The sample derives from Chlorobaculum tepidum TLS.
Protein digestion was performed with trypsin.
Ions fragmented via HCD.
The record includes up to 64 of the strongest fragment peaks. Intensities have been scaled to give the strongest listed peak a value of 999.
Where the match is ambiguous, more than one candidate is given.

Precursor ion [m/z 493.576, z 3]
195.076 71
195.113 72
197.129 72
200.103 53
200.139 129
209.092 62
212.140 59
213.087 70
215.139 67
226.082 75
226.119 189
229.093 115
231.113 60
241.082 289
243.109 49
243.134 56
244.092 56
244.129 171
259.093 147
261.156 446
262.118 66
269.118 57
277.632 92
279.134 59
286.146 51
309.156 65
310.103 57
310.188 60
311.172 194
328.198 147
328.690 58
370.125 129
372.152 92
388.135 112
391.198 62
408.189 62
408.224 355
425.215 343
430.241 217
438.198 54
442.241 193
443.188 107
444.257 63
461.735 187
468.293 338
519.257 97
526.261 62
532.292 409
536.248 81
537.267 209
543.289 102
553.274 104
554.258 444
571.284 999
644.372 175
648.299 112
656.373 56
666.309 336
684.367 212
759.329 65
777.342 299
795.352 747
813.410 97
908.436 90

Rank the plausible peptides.
KAQNEIEEEFNK - firm

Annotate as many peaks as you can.
200.10 (internal AQ), 200.14 (b2), 215.14 (internal EI-28), 226.08 (internal NE-18), 241.08 (internal EE-18), 243.11 (internal QN), 243.13 (internal EI), 244.09 (internal NE), 244.13 (y2-17), 259.09 (internal EE), 261.16 (y2), 262.12 (internal FN), 277.63 (b5-17^2+), 286.15 (b5^2+), 310.19 (b3-18), 311.17 (b3-17), 328.20 (b3), 370.13 (internal EEE-18), 372.15 (internal QNE), 388.14 (internal EEE), 391.20 (y3-17), 408.22 (y3), 425.22 (b4-17), 442.24 (b4), 443.19 (internal AQNE), 519.26 (y4-18), 536.25 (b9^2+), 537.27 (y4), 543.29 (a5), 553.27 (b5-18), 554.26 (b5-17), 571.28 (b5), 648.30 (y5-18), 656.37 (a6), 666.31 (y5), 684.37 (b6), 777.34 (y6-18), 795.35 (y6), 813.41 (b7), 908.44 (y7)

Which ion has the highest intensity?
m/z 571.284 is assigned as b5, that is, the first 5 residues (KAQNE), charge 1+.

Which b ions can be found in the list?
b2, b3, b4, b5, b6, b7 and b9.

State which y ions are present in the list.
y2, y3, y4, y5, y6 and y7.

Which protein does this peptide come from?
Sec-independent protein translocase protein TatA (tatA, Q8KC14), residues 41 to 52.